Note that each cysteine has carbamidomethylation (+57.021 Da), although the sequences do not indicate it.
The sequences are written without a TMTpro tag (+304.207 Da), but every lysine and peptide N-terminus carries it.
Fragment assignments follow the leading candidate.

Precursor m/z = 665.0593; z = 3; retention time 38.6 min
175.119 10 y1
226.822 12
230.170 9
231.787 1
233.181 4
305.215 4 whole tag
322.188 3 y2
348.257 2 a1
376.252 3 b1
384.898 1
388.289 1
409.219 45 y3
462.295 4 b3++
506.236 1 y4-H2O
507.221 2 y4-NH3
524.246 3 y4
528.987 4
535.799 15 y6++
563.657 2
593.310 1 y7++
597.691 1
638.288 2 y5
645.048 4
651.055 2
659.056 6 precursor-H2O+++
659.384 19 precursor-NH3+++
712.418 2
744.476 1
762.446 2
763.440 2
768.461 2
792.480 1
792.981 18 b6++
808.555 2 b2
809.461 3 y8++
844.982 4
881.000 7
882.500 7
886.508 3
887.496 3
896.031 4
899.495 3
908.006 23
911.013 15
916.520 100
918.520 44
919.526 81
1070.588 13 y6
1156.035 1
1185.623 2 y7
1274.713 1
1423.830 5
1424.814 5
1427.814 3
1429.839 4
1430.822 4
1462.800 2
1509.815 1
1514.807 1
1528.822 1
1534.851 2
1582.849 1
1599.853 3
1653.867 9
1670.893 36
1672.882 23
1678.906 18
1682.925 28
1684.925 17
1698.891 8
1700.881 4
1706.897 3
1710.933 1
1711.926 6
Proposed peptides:
#1 AKDKNDSFR, 99%
Mods: only the fixed ones
Elemental formula: C69[13C]21H148N18[15N]6O25
Calculated mass: 1992.1574 Da
Mass error: -0.7 ppm
Intensity explained: 23%
Residues the ladder does not order: none

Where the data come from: Proteins were cut into peptides with trypsin. The peptides were measured on Orbitrap Fusion Lumos.